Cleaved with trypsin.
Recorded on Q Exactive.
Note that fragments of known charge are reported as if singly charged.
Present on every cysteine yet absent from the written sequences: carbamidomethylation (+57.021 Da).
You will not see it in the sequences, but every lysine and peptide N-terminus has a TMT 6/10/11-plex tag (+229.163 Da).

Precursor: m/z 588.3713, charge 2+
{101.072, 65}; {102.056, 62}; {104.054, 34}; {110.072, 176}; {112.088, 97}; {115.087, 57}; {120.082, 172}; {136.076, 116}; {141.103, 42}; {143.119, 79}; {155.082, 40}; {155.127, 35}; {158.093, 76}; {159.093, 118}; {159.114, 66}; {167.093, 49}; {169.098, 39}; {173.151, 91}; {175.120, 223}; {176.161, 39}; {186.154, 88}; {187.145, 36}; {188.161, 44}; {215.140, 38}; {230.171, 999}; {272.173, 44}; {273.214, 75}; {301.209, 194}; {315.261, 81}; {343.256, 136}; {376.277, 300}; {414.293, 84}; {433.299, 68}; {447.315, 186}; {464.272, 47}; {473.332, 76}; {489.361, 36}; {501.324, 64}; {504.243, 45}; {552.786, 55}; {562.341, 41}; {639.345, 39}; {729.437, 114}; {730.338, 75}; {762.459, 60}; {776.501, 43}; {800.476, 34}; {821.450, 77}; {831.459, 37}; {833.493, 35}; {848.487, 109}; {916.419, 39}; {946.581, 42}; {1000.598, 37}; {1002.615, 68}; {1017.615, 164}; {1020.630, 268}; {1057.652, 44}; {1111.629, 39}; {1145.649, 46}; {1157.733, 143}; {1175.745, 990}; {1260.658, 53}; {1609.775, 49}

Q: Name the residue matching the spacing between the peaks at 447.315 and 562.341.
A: Taking the difference yields 115.026, in agreement with aspartate (D), residue mass 115.027.

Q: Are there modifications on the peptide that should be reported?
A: No reportable modification.

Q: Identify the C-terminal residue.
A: That is lysine (K).

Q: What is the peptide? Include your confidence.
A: ALSLDAK
Match confidence: fairly high

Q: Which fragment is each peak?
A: 230.171 = whole tag, 273.214 = a1, 301.209 = b1, 376.277 = y1, 414.293 = b2, 447.315 = y2, 473.332 = a3, 501.324 = b3, 562.341 = y3, 729.437 = b5, 762.459 = y5, 800.476 = b6, 1175.745 = precursor